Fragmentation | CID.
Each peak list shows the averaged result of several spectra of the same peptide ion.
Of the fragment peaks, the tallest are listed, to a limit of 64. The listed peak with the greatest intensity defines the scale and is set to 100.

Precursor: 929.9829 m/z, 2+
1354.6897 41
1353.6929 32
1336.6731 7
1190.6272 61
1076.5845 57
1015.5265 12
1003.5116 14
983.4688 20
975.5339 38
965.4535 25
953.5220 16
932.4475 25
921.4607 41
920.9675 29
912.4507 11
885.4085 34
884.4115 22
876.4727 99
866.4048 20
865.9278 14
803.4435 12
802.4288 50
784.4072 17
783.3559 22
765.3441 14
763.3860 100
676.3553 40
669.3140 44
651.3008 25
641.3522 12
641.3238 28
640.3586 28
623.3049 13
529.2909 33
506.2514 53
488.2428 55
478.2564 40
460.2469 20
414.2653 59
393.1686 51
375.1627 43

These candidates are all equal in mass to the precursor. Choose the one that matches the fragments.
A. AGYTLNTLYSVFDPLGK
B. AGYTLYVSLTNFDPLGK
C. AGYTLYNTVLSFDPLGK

C, peptide AGYTLYNTVLSFDPLGK.

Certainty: 99%
Fragment ions:
375.1627 → b4-18
393.1686 → b4
414.2653 → y4
478.2564 → a5
488.2428 → b5-18
506.2514 → b5
529.2909 → y5
641.3238 → a6
651.3008 → b6-18
669.3140 → b6
676.3553 → y6
763.3860 → y7
765.3441 → b7-18
783.3559 → b7
784.4072 → y14^2
865.9278 → y15^2
866.4048 → b8-18
876.4727 → y8
884.4115 → b8
920.9675 → precursor-18^2
921.4607 → precursor-17^2
965.4535 → b9-18
975.5339 → y9
983.4688 → b9
1076.5845 → y10
1190.6272 → y11
1336.6731 → y12-17
1353.6929 → y12
1354.6897 → y12+i